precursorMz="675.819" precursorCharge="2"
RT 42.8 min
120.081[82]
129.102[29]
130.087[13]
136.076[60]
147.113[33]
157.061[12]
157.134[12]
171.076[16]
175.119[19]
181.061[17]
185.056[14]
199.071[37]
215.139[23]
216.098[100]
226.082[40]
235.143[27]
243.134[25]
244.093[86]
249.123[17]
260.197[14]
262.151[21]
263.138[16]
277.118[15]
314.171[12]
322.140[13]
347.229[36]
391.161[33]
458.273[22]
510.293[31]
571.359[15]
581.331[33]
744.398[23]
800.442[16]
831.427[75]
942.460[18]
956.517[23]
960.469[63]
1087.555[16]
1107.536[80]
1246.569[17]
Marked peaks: 147.11 y1 | 260.20 y2 | 347.23 y3 | 510.29 y4 | 581.33 y5 | 744.40 y6 | 831.43 y7 | 960.47 y8 | 1107.54 y9 | 244.09 b2 | 391.16 b3 | 129.10 y1-H2O | 130.09 y1-NH3 | 942.46 y8-H2O | 226.08 b2-H2O | 216.10 a2 | 249.12 EF-CO internal | 277.12 EF internal | 322.14 SYA internal | 120.08 F immonium | 136.08 Y immonium
Candidates:
  NEFESYAYSLK | 0.99
Elemental formula: C62H87N13O21
Theoretical neutral mass: 1349.6139 Da
Intensity explained: 71%
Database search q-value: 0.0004
Precursor neutral mass: 1349.623 Da

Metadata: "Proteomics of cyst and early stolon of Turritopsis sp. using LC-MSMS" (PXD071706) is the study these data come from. Sample conditions: organism: Turritopsis sp; material: early stolon; treatment: mechanical injury. The protease here was trypsin. MS/MS on LTQ Orbitrap, fragmentation by HCD.